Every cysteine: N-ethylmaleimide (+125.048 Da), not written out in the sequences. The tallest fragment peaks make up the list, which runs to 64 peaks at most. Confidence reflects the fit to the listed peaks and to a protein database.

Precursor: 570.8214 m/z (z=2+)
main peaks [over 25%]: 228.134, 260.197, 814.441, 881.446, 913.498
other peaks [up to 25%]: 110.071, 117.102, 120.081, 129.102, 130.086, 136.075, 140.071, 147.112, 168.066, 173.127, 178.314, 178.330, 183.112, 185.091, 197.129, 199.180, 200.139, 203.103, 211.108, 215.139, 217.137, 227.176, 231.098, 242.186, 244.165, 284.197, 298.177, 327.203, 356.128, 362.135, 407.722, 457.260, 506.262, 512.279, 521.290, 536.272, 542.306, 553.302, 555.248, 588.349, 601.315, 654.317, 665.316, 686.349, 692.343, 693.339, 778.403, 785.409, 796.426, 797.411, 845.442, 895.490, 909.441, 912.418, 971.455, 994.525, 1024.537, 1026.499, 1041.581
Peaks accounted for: 147.112 y1 +K, 260.197 y2 +I, 588.349 y5 +RGD, 814.441 y7 +PE, 407.722 y7²⁺, 913.498 y8 +V, 457.260 y8²⁺, 1041.581 y9 +Q, 521.290 y9²⁺, 228.134 b2 +VQ, 327.203 b3 +V, 553.302 b5 +PE, 881.446 b8 +RGD, 994.525 b9 +I, 129.102 y1-H2O, 130.086 y1-NH3, 242.186 y2-H2O, 796.426 y7-H2O, 797.411 y7-NH3, 895.490 y8-H2O, 1024.537 y9-NH3, 512.279 y9-H2O²⁺, 211.108 b2-NH3, 536.272 b5-NH3, 200.139 a2, 197.129 internal VP
Matches:
1) VQVPERGDIK (99%)
Modified residues: none
Elemental formula: C49H85N15O16
Calculated monoisotopic mass: 1139.6299 Da
Precursor error: -1.4 ppm
Matched intensity: 69%
Bond coverage: 6 of 9
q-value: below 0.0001
Peptide ends: one end was not made by the enzyme
Residues the ladder does not order: P4-E5, R6-D8

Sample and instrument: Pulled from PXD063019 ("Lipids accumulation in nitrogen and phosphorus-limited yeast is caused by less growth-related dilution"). The study covers Yarrowia lipolytica and Rhodotorula toruloides. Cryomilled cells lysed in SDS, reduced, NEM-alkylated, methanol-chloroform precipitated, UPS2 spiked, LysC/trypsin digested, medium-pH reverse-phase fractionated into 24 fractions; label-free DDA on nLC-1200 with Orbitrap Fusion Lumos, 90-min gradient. Recorded for this sample: strain: IFO0880; material: cells; method: label-free data-dependent acquisition, Orbitrap Fusion Lumos. Proteins were subjected to digestion with trypsin. Ion dissociation was performed by HCD.